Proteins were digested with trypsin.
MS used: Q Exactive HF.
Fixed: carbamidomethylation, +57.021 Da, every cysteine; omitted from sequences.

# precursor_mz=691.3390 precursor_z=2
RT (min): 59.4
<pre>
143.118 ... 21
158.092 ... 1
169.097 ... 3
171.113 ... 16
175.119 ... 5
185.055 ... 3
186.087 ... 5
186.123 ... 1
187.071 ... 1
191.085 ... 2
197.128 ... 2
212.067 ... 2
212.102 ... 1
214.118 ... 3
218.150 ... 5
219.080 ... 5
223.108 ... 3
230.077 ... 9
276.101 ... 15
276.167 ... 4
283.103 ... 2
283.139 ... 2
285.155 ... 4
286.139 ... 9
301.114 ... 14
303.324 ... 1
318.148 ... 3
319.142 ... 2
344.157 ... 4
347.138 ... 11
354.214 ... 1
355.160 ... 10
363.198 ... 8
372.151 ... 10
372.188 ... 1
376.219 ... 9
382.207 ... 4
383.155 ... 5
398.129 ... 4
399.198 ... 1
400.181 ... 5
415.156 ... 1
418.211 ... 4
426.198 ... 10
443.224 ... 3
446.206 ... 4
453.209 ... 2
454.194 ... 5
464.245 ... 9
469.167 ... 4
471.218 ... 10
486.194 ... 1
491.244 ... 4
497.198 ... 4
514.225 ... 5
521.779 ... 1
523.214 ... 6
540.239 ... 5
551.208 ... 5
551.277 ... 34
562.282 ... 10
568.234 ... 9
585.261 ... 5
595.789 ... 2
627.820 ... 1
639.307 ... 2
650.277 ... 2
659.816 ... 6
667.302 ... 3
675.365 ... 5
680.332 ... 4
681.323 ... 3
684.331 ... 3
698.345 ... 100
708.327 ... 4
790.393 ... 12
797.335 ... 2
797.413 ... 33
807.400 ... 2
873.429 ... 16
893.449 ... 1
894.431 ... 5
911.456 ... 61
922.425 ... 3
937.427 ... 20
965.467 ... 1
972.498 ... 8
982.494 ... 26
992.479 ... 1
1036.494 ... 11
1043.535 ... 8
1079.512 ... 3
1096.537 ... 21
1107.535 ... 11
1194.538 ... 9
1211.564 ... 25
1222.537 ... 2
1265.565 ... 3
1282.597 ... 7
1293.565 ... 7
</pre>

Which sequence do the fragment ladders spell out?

Precursor at m/z 691.3390 and 2+, hence neutral mass 1380.663 Da.

Take water plus a proton (19.018) as the start and read the y series from the C-terminus:
y1 175.119: +156.101 = R
y2 276.167: +101.048 = T
y3 363.198: +87.031 = S
y4 464.245: +101.047 = T
y5 551.277: +87.032 = S
y6 698.345: +147.068 = F
y7 797.413: +99.068 = V
y8 911.456: +114.043 = N
y9 982.494: +71.038 = A
y10 1096.537: +114.043 = N
y11 1211.564: +115.027 = D
y12 1282.597: +71.033 = A
From: last y ion; to: whole peptide (MH+); difference: 99.07 = V

b series | from N-terminus | start H+ (1.007):
b2 171.113: +170.106 = perhaps A + V, or G + L/I (order unknown)
b3 286.139: +115.026 = D
b4 400.181: +114.042 = N
b5 471.218: +71.037 = A
b6 585.261: +114.043 = N
b7 684.331: +99.070 = V

The assignment is VADNANVFSTSTR, and calculation gives its mass as 1380.663 Da.

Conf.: 99%
What each peak is: y1 (175.119), y2 (276.167), y3 (363.198), y4 (464.245), y5 (551.277), y6 (698.345), y7 (797.413), y8 (911.456), y9 (982.494), y10 (1096.537), y11 (1211.564), y12 (1282.597), b2 (171.113), b3 (286.139), b4 (400.181), b5 (471.218), b6 (585.261), b7 (684.331), y1-NH3 (158.092), y6-H2O (680.332), y6-NH3 (681.323), y8-H2O (893.449), y8-NH3 (894.431), y9-NH3 (965.467), y10-NH3 (1079.512), y11-NH3 (1194.538), y12-NH3 (1265.565), b4-NH3 (383.155), b5-H2O (453.209), b5-NH3 (454.194), b6-NH3 (568.234), b7-NH3 (667.302), a2 (143.118), a4 (372.188), a5 (443.224), internal-NA (186.087), internal-NV-CO (186.123), internal-AD (187.071), internal-NV (214.118), internal-DN (230.077), internal-ANV (285.155), internal-ADN (301.114), internal-ADNA (372.151), internal-NANV (399.198), internal-DNAN (415.156)
Further peaks fit a co-eluting peptide: GAM(+15.99)AVM(+15.99)DIADSAAK, 2+, precursor 691.82. Ions: y2 (218.150), b3 (276.101), b4 (347.138), y4 (376.219), b5 (446.206), y5 (491.244), y6 (562.282), y7 (675.365), y8 (790.393), y9 (937.427), y10 (1036.494), y11 (1107.535)